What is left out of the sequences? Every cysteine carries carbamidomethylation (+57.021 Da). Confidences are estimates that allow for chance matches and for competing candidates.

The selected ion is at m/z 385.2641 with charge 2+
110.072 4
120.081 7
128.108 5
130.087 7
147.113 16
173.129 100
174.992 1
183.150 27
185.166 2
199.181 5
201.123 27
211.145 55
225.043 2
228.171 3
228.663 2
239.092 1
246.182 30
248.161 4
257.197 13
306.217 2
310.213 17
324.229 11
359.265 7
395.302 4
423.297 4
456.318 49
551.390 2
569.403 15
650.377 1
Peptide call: SLIPLVK - 0.90; else SILPIVK - 0.05
Modified residues: none | Formula: C37H68N8O9 | Calculated mass: 768.5109 Da | Bonds covered: 5 of 6 | Neutral mass: 768.514 Da | Residues whose order the peaks leave open: S1-L2
Fragment annotation, taking the likeliest candidate:
147.11  y1+
246.18  y2+
359.27  y3+
456.32  y4+
228.66  y4++
569.40  y5+
201.12  b2+
130.09  y1-NH3+
228.17  y2-H2O+
173.13  a2+
183.15  internal-IP-CO
211.15  internal-IP
310.21  internal-PLV
324.23  internal-LIP
423.30  internal-IPLV

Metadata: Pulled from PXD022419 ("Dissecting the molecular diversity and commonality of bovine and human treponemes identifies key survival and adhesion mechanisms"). Recorded for this sample: organism: Treponema pedis; material: cell pellet. The proteins were cleaved with trypsin. The peptides were measured on Q Exactive.